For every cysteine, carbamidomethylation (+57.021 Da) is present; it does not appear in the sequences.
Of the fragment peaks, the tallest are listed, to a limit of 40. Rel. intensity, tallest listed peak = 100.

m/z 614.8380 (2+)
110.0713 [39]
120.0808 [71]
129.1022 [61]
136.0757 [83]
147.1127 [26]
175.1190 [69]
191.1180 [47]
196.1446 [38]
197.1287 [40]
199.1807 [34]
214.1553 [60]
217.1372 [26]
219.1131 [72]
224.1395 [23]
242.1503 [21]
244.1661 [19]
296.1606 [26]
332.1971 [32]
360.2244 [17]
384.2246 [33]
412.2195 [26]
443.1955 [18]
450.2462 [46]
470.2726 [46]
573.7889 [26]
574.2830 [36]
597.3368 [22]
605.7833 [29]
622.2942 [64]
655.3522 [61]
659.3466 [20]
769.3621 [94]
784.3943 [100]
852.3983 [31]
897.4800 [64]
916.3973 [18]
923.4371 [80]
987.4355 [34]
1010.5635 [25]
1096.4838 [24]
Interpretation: AFLIEGQPPTR
Match probability: 0.99
Modified residues: none; Calculated mass: 1227.6612 Da; Intensity explained: 36%; Protein match: Uncharacterized protein (GQ588_10220, A0A857DJU2); Residues whose order the peaks leave open: A1-F2, G6-Q7, P8-T10
Identified fragments:
* 784.39 = y7+
* 219.11 = b2+
* 120.08 = F immonium
* 175.12 = y1+
* 897.48 = y8+
* 655.35 = y6+
* 191.12 = a2+
* 470.27 = y4+
* 332.20 = b3+
* 296.16 = internal-PPT
* 1010.56 = y9+
Another precursor seems to contribute: QLAM[Oxidation]FGDFQR, charge 2, m/z 614.79; its peaks: b2+ 242.15, y3+ 450.25, y5+ 622.29, y6+ 769.36, y7+ 916.40, y8+ 987.44

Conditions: The material is from Dehalobacter restrictus. Protease used: trypsin. Data were collected with HCD fragmentation on Orbitrap Exploris 480.